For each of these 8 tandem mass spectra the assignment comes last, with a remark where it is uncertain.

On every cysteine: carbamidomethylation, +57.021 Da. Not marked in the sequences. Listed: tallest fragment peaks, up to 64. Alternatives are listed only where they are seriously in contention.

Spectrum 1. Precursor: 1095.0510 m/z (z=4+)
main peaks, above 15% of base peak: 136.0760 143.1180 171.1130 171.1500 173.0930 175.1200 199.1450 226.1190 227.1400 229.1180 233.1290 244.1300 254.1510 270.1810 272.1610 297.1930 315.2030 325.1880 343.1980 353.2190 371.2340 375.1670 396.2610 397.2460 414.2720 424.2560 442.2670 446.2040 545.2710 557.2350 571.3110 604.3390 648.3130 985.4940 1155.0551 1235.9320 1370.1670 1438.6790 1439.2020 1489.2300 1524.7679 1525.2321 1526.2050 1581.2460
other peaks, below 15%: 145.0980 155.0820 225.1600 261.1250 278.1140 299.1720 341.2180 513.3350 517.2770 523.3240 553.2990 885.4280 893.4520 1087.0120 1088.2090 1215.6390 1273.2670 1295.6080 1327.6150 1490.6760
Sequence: VATAVVEPYNAVLATHSTLEHSDVTFLVDNEAVYDICRR at M+2
Confidence in the match: likely
Could also be: VATAVVEPYN[Deamidated]AVLATHSTLEHSDVTFLVDNEAVYDICRR at M+1 [unlikely]
Protein match: Tubulin alpha-A chain (tba-1, P38668) | Residues: 178-216 | Species: Neurospora crassa
Fragment ions (first sequence): 136.0760 (Imm-Y), 143.1180 (a2), 145.0980 (internal AT-CO), 155.0820 (internal AT-H2O), 171.1130 (b2), 171.1500 (internal VV-CO), 173.0930 (internal AT), 175.1200 (y1), 199.1450 (internal VV), 226.1190 (internal ATA-H2O), 229.1180 (internal VE), 233.1290 (internal PY-CO), 244.1300 (internal ATA), 254.1510 (b3-H2O), 261.1250 (internal PY), 270.1810 (internal AVV), 272.1610 (b3), 278.1140 (internal YN), 315.2030 (a4), 325.1880 (b4-H2O), 343.1980 (b4), 375.1670 (internal PYN), 414.2720 (a5), 424.2560 (b5-H2O), 442.2670 (b5), 446.2040 (internal PYNA), 523.3240 (b6-H2O), 545.2710 (internal PYNAV), 604.3390 (y4), 648.3130 (y10^2+), 885.4280 (y14^2+), 985.4940 (y16^2+), 1155.0551 (y19^2+), 1235.9320 (y32^3+), 1295.6080 (y10), 1370.1670 (y23^2+), 1438.6790 (y24^2+), 1489.2300 (y25^2+), 1581.2460 (y27^2+)

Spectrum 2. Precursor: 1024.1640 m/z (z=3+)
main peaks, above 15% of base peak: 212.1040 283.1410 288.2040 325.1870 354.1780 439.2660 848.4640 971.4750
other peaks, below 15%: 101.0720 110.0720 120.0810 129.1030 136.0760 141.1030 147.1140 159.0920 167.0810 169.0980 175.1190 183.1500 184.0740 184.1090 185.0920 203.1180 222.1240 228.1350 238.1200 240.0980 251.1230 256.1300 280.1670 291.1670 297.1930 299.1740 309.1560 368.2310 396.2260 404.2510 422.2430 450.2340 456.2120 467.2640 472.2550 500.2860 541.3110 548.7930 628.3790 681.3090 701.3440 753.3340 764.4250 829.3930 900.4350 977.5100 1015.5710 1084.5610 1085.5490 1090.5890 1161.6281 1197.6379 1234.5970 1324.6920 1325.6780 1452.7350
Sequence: FMPNIPSAAEMDEAIQYALEGYKPDLR at M+1
Confidence in the match: likely
Could also be: FMPN[Deamidated]IPSAAEMDEAIQYALEGYKPDLR [unlikely]
Protein match: tRNA ligase (NCU04410, Q7RZ64) | Residues: 598-624 | Species: Neurospora crassa
Fragment ions (first sequence): 101.0720 (Imm-Q), 120.0810 (Imm-F), 136.0760 (Imm-Y), 175.1190 (y1), 238.1200 (internal PSA-H2O), 251.1230 (a2), 256.1300 (internal PSA), 288.2040 (y2), 325.1870 (internal PNI), 396.2260 (y6^2+), 422.2430 (internal PNIP), 456.2120 (internal PSAAE), 500.2860 (y4), 628.3790 (y5), 848.4640 (y7), 977.5100 (y8), 1090.5890 (y9), 1161.6281 (y10), 1324.6920 (y11)

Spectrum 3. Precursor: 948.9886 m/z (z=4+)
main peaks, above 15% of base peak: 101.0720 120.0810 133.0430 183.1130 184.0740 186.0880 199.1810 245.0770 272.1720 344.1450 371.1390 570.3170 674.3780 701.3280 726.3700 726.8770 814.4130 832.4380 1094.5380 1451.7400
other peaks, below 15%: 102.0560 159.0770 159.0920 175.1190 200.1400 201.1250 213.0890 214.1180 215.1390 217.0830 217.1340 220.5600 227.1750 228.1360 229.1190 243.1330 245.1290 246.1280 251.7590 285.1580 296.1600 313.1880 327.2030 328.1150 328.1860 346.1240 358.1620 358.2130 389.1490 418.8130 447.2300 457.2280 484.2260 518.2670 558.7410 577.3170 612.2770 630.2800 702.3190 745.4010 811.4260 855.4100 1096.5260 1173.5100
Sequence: EVCLQALGQVTDETLIEDVLLPFLFDSAPPAHPR at M+2
Confidence in the match: likely
Could also be: EVCLQALGQ[Deamidated]VTDETLIEDVLLPFLFDSAPPAHPR at M+1 [unlikely]
Protein match: Aminopeptidase (NCU02319, Q7S416) | Residues: 912-945 | Species: Neurospora crassa
Fragment ions (first sequence): 101.0720 (Imm-Q), 102.0560 (a1), 120.0810 (Imm-F), 133.0430 (Imm-C(cam)), 159.0770 (internal SA), 175.1190 (y1), 186.0880 (internal GQ), 199.1810 (internal LI-CO), 200.1400 (internal QV-CO), 201.1250 (a2), 215.1390 (internal TL), 217.0830 (internal TD), 217.1340 (internal PF-CO), 227.1750 (internal LI), 228.1360 (internal QV), 229.1190 (b2), 243.1330 (internal IE), 245.0770 (internal DE), 245.1290 (internal PF), 272.1720 (y2), 285.1580 (internal GQV), 313.1880 (internal LQA), 328.1150 (internal TDE-H2O), 328.1860 (internal DVL), 344.1450 (internal EDV), 346.1240 (internal TDE), 358.1620 (internal IED), 358.2130 (internal LPF), 371.1390 (b3-H2O), 389.1490 (b3), 457.2280 (internal IEDV), 484.2260 (b4-H2O), 577.3170 (y5), 612.2770 (b5-H2O), 630.2800 (b5), 674.3780 (y6), 701.3280 (b6), 726.3700 (y13^2+), 726.8770 (y13^2+ isotope), 745.4010 (y7), 814.4130 (b7), 832.4380 (y8), 1094.5380 (y10), 1451.7400 (y13)

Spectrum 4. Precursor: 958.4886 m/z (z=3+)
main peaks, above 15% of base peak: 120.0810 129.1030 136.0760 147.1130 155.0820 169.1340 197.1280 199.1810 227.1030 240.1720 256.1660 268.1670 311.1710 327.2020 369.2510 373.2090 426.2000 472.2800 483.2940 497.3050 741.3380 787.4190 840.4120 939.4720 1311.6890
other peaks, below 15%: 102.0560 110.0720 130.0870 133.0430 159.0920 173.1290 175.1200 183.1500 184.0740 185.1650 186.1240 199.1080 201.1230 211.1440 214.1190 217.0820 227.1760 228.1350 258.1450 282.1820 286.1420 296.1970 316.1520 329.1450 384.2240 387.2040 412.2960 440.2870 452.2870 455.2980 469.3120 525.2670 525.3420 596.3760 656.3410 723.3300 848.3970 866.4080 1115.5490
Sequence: ILCATGYSLVSEPGLPVNDVSEVVPEK at M+1
Confidence in the match: probable
Mods: only the fixed ones | Explained intensity: 47% | Cleavages seen: 9 of 26 | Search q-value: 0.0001 | Protein match: Arginine biosynthesis bifunctional protein ArgJ, mitochondrial (B9K17.150, A7UWD5) | Residues: 371-397 | Species: Neurospora crassa
Fragment ions: 102.0560 (Imm-E), 129.1030 (y1-H2O), 130.0870 (y1-NH3), 133.0430 (Imm-C(cam)), 136.0760 (Imm-Y), 147.1130 (y1), 199.1810 (a2), 227.1760 (b2), 258.1450 (y2-H2O), 268.1670 (internal PGL), 296.1970 (internal VVP), 311.1710 (internal PVN), 316.1520 (internal VSE), 329.1450 (internal VND), 373.2090 (y3), 387.2040 (b3), 426.2000 (internal PVND), 472.2800 (y4), 525.2670 (internal PVNDV), 656.3410 (y12^2+), 787.4190 (y7), 848.3970 (b8-H2O), 866.4080 (b8), 1115.5490 (y10), 1311.6890 (y12)

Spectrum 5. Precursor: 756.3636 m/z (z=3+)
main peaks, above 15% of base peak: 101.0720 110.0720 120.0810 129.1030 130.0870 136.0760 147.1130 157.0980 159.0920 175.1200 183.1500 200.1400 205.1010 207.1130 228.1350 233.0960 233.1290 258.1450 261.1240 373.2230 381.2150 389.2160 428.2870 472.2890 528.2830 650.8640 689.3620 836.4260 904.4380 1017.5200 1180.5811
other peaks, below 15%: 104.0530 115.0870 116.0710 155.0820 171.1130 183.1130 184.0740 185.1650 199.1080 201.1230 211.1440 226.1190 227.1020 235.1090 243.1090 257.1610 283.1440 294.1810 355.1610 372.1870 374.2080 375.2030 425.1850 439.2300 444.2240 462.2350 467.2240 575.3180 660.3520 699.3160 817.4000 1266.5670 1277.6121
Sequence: TMLTDHPELNNYFNSVNQK at M+2
Confidence in the match: probable
Mods: none | Explained intensity: 41% | Cleavages seen: 8 of 18 | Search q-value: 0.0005 | Protein match: nitric oxide dioxygenase (NCU02096, Q7SDB4) | Residues: 32-50 | Species: Neurospora crassa
Fragment ions: 101.0720 (Imm-Q), 104.0530 (Imm-M), 110.0720 (Imm-H), 120.0810 (Imm-F), 129.1030 (y1-H2O), 130.0870 (y1-NH3), 136.0760 (Imm-Y), 147.1130 (y1), 205.1010 (a2), 233.0960 (b2), 257.1610 (y2-H2O), 258.1450 (y2-NH3), 372.1870 (y3-NH3), 389.2160 (y3), 425.1850 (internal NYF), 467.2240 (internal LTDH), 575.3180 (y5), 689.3620 (y6), 699.3160 (b6), 836.4260 (y7), 1266.5670 (b11)

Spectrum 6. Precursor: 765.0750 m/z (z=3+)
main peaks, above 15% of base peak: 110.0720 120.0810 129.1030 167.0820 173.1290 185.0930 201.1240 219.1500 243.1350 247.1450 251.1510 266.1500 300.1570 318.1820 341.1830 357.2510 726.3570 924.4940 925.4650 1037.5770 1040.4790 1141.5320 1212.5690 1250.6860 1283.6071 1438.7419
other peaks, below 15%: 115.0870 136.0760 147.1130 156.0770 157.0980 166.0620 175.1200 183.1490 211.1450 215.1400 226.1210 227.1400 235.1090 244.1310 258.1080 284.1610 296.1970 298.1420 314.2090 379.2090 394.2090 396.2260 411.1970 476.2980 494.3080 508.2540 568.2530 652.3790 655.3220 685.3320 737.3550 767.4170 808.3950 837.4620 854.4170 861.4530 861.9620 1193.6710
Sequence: SLLEGAPSVGMGGVISANGTHPIK at M+1
Confidence in the match: confident
Mods: none | Explained intensity: 47% | Cleavages seen: 13 of 23 | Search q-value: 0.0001 | Protein match: KH domain RNA-binding protein (NCU06251, U9W326) | Residues: 116-139 | Species: Neurospora crassa
Fragment ions: 110.0720 (Imm-H), 129.1030 (y1-H2O), 147.1130 (y1), 173.1290 (a2), 201.1240 (b2), 226.1210 (internal GAP), 244.1310 (internal SVG), 258.1080 (internal EGA), 266.1500 (internal PSV-H2O), 284.1610 (internal PSV), 296.1970 (b3-H2O), 300.1570 (internal LEG), 314.2090 (b3), 318.1820 (y6-NH3^2+), 341.1830 (internal PSVG), 357.2510 (y3), 476.2980 (y4-H2O), 494.3080 (y4), 652.3790 (y6), 837.4620 (y8), 861.4530 (y18^2+), 861.9620 (y18^2+ isotope), 924.4940 (y9), 1037.5770 (y10), 1193.6710 (y12), 1250.6860 (y13), 1438.7419 (y15)

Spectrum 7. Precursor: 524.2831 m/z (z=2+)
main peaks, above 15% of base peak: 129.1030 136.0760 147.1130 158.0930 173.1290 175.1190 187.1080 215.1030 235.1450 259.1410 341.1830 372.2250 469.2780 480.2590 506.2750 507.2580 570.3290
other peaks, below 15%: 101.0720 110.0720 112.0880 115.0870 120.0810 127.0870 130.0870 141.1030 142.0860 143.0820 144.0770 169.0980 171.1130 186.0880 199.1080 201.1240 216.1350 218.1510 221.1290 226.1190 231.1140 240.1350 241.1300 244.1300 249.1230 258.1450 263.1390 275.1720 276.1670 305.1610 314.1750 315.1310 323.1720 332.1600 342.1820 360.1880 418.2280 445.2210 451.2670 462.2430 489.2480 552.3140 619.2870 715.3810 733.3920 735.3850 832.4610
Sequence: DVVYTPPQK at M+1
Confidence in the match: confident
Mods: none | Explained intensity: 47% | Cleavages seen: 7 of 8 | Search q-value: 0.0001 | Protein match: Acetyl-CoA carboxylase (NCU08535, Q7SBL5) | Residues: 1853-1861 | Species: Neurospora crassa
Fragment ions: 101.0720 (Imm-Q), 129.1030 (y1-H2O), 130.0870 (y1-NH3), 136.0760 (Imm-Y), 147.1130 (y1), 171.1130 (internal TP-CO), 187.1080 (a2), 199.1080 (internal TP), 215.1030 (b2), 226.1190 (internal PQ), 235.1450 (y4^2+), 258.1450 (y2-NH3), 263.1390 (internal VY), 275.1720 (y2), 314.1750 (b3), 323.1720 (internal PPQ), 372.2250 (y3), 451.2670 (y4-H2O), 469.2780 (y4), 552.3140 (y5-H2O), 570.3290 (y5), 715.3810 (y6-H2O), 733.3920 (y6), 832.4610 (y7)

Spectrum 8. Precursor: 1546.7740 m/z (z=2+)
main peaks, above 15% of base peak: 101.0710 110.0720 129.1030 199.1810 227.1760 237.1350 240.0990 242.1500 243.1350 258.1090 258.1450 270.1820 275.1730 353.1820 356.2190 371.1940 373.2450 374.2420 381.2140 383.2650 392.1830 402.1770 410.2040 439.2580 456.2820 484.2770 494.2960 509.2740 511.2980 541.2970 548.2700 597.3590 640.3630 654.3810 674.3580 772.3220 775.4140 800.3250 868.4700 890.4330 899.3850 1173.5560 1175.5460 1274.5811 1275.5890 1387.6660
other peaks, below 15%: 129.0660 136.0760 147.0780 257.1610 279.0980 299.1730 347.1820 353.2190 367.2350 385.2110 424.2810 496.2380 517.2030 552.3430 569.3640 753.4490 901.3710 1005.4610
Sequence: ILEQLGVDYIDESEVLTPADDTYHVQK at M+2
Confidence in the match: confident
Mods: none | Explained intensity: 75% | Cleavages seen: 17 of 26 | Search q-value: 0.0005 | Protein match: Probable pyridoxal 5'-phosphate synthase subunit pdx-1 (pdx-1, Q9C1K6) | Residues: 98-124 | Species: Neurospora crassa
Fragment ions: 101.0710 (Imm-Q), 110.0720 (Imm-H), 129.1030 (y1-H2O), 136.0760 (Imm-Y), 199.1810 (a2), 227.1760 (b2), 237.1350 (internal HV), 240.0990 (internal EQ-H2O), 242.1500 (internal QL), 243.1350 (internal LE), 257.1610 (y2-H2O), 258.1090 (internal EQ), 258.1450 (y2-NH3), 270.1820 (internal LGV), 275.1730 (y2), 279.0980 (internal DY), 299.1730 (internal QLG), 353.1820 (internal LEQ-H2O), 356.2190 (b3), 371.1940 (internal LEQ), 374.2420 (y3), 392.1830 (internal DYI), 402.1770 (internal TYH), 456.2820 (a4), 484.2770 (b4), 511.2980 (y4), 517.2030 (internal DTYH), 569.3640 (a5), 597.3590 (b5), 654.3810 (b6), 674.3580 (y5), 753.4490 (b7), 775.4140 (y6), 868.4700 (b8), 890.4330 (y7), 1005.4610 (y8), 1173.5560 (y10), 1274.5811 (y11), 1275.5890 (y11 isotope), 1387.6660 (y12)

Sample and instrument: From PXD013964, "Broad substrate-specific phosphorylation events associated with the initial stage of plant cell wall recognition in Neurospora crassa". The specimen is from Neurospora crassa. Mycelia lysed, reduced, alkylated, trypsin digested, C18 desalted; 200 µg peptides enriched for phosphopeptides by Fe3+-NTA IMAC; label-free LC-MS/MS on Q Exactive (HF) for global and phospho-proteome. Recorded for this sample: strain: FGSC 2489; genotype: wild type; medium: Vogel's salts, pre-grown on 2% sucrose; treatment: cellobiose; dose: 0.5%; time: 2 minute. The sample was digested using trypsin.